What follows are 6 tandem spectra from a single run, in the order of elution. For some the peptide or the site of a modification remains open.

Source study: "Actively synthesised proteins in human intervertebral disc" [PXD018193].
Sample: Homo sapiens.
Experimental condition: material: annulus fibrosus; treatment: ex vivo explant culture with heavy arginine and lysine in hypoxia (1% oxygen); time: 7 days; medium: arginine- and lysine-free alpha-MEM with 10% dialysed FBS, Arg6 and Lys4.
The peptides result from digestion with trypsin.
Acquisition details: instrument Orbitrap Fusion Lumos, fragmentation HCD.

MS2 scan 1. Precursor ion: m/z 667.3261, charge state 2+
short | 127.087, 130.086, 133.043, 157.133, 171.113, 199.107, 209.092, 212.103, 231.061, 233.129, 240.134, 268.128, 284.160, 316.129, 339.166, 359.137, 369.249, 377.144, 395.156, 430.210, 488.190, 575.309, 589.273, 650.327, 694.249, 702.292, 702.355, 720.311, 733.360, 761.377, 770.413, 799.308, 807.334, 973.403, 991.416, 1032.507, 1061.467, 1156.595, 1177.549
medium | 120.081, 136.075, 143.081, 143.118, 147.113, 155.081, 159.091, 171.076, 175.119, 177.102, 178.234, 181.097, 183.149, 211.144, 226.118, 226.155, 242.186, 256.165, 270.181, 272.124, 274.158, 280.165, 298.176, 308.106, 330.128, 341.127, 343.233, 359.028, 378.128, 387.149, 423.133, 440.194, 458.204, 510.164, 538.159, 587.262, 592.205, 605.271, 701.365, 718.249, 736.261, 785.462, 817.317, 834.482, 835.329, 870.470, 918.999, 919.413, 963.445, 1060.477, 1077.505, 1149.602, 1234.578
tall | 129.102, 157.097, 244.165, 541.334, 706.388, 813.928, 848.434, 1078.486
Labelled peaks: y1+ +R 175.119, y6+ 720.311, y7+ +S 807.334, y8+ +R 963.445, y10+ +DR 1234.578, b6+ 701.365, b9+ +DDE 1060.477, y6-H2O+ 702.292
Potential peptides: {"VDRRSSDDEVR": "65%", "something unlisted": "35%"}
Likely interfering peptide: VGVNDFC(+57.02)PTVPK/2 at m/z 666.83, with y1+ 147.113, b2+ 157.097, y2+ 244.165, b3+ 256.165, y3+ 343.233, y5+ 541.334, y7+ 848.434, y9+ 1077.505

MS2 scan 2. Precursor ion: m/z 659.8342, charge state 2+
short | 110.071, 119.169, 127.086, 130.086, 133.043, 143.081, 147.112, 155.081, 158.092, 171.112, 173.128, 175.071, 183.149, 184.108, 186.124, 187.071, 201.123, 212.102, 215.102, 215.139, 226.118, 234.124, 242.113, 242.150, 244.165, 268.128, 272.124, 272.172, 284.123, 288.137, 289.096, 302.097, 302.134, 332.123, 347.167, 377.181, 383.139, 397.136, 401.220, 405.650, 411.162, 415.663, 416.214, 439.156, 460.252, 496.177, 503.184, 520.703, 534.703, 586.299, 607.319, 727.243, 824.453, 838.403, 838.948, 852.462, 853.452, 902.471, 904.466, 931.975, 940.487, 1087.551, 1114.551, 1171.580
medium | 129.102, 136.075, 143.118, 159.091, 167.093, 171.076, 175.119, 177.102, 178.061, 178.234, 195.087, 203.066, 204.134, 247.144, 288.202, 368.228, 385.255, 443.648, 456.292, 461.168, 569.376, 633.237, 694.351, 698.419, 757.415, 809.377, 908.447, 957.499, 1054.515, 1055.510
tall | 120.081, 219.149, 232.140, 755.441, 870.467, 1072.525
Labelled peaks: y1+ +R 175.119, y2+ +L 288.202, y3+ +P 385.255, y4+ +A 456.292, y5+ +L 569.376, y6+ +E 698.419, y7+ +G 755.441, y8+ +D 870.467, y9+ +S 957.499, y10+ +D 1072.525, y11++ +V 586.299, b2+ +FV 247.144, y1-NH3+ 158.092, y3-NH3+ 368.228, y8-H2O+ 852.462, y10-H2O+ 1054.515, a2+ 219.149, int(DS-CO) 175.071, int(GE) 187.071, int(DS) 203.066, int(VD) 215.102, int(VDS-H2O) 284.123, int(DGE) 302.097, int(VDS) 302.134, F immonium 120.081
Potential peptides: {"FVDSDGELAPLR": "99%"}
Formula: C58H91N15O20
Precursor mass error: -2.0 ppm
Residues the ladder does not order: none

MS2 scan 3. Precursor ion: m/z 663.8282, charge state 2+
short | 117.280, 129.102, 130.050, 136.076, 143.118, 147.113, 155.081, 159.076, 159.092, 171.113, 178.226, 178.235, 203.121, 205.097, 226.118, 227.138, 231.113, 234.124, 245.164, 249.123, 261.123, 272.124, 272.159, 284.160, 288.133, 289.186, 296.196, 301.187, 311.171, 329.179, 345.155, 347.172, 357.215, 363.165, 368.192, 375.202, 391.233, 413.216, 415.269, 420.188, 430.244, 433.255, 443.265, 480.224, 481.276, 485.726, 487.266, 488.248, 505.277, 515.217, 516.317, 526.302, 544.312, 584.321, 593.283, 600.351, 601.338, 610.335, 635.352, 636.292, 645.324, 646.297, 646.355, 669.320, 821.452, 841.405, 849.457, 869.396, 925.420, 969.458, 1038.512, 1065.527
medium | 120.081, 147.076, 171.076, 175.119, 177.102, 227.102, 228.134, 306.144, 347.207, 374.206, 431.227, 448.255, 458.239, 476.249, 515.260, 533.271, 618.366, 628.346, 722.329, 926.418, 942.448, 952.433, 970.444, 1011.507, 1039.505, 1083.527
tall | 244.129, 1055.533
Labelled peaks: y1+ +Q 147.076, y2+ +P 244.129, y3+ +I 357.215, b3+ +RYI 433.255, b4+ +C(+57.02) 593.283, b5+ +E 722.329, b6+ +F 869.396, b7+ +T 970.444, b7++ 485.726, b8+ +I 1083.527, y1-NH3+ 130.050, y2-H2O+ 226.118, y2-NH3+ 227.102, b7-H2O+ 952.433, b8-H2O+ 1065.527, a6+ 841.405, a7+ 942.448, a8+ 1055.533, F immonium 120.081, Y immonium 136.076
Potential peptides: {"RYIC(+57.02)EFTIPQ": "95%"}
Formula: C60H91N15O17S
Precursor mass error: -1.5 ppm
Residues the ladder does not order: R1-I3

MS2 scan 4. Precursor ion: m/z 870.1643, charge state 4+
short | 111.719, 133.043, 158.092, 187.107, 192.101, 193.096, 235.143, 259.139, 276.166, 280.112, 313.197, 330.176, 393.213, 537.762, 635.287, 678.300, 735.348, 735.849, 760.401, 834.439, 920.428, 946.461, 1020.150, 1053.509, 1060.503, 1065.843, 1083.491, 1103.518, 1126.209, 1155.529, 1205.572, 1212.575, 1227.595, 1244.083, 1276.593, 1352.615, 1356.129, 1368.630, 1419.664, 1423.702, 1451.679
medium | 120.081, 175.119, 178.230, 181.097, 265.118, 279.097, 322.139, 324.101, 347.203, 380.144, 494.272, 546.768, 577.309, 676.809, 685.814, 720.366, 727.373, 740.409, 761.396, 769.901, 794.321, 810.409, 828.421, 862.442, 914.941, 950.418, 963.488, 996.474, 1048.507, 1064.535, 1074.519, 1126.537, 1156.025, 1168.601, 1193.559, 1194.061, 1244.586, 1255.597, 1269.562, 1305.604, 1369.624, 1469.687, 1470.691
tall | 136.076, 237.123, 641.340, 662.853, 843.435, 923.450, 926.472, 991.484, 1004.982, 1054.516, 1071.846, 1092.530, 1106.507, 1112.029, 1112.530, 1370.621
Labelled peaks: y1+ +R 175.119, y2+ +T 276.166, y3+ +A 347.203, y4+ +F 494.272, y5+ +F 641.340, y6+ +V 740.409, y8+ +GE 926.472, y10+ +LE 1168.601, y11++ +R 662.853, y12++ +D 720.366, y13++ +V 769.901, y14++ +F 843.435, y15++ +C(+57.02) 923.450, y16++ +Y 1004.982, y17++ +V 1054.516, y18++ +D 1112.029, y19++ +Y 1193.559, y20++ +T 1244.083, y27+++ 1071.846, y28+++ +Y 1126.209, b2+ +TY 265.118, b3+ +G 322.139, b5+ +VR 577.309, b7+ +PS 761.396, b8+ +T 862.442, b9+ +E 991.484, b10+ +T 1092.530, b10++ 546.768, b11+ +Y 1255.597, b12+ +D 1370.621, b12++ 685.814, b13+ +V 1469.687, b13++ 735.348, b19++ 1155.529, b21++ +LE 1276.593, b23++ +GE 1369.624, y1-NH3+ 158.092, y2-NH3+ 259.139, y3-NH3+ 330.176, y15-NH3++ 914.941, y16-NH3++ 996.474, y18-NH3++ 1103.518, b10-H2O+ 1074.519, b10-H2O++ 537.762, b12-H2O+ 1352.615, b12-H2O++ 676.809, b13-H2O+ 1451.679, a2+ 237.123, a9+ 963.488, a10+ 1064.535, a11+ 1227.595, int(YD) 279.097, int(GVR) 313.197, int(YC(+57.02)) 324.101, int(TYD) 380.144, F immonium 120.081, C(cam) immonium 133.043, Y immonium 136.076, b13++ isotope 735.849, y18++ isotope 1112.530, y28+++ isotope 1126.537, b19++ isotope 1156.025, y19++ isotope 1194.061, y20++ isotope 1244.586, b13+ isotope 1470.691
Potential peptides: {"TYGVRPSTETYDVYC(+57.02)FVDRLEGEVFFATR": "99%"}
Formula: C157H229N39O49S
Precursor mass error: -1.9 ppm
Residues the ladder does not order: V4-R5, P6-S7, L20-E21, G22-E23

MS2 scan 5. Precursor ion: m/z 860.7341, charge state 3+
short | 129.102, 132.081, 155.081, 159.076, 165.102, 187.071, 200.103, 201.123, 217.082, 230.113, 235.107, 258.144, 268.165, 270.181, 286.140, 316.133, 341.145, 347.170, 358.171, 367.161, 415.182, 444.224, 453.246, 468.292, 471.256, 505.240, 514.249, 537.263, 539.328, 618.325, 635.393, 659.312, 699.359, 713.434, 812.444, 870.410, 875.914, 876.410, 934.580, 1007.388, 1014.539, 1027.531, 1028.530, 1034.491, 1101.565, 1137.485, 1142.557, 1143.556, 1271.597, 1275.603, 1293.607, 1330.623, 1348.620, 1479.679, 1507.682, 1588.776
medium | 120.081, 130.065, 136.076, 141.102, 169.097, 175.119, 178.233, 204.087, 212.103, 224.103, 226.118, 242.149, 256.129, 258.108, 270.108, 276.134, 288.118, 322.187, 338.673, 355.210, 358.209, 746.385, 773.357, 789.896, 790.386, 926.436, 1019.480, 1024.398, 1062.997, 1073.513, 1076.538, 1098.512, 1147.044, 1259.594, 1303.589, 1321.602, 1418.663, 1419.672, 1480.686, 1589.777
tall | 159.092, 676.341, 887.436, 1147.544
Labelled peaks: -
Potential peptides: unassigned

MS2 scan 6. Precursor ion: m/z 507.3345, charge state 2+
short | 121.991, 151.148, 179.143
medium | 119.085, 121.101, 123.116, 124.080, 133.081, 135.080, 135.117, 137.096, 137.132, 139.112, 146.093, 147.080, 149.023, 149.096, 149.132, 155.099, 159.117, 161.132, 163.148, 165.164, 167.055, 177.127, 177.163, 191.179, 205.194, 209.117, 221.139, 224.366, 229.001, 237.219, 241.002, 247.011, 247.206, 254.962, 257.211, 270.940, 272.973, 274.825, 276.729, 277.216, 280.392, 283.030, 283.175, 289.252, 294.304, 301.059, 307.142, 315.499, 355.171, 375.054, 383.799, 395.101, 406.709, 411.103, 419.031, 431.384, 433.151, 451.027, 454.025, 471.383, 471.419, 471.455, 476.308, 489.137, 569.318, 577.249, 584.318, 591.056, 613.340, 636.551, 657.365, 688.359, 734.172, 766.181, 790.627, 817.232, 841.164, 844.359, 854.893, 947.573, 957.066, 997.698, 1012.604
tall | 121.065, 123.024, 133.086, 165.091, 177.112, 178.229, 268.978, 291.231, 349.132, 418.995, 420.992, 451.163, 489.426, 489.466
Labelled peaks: -
Potential peptides: not identified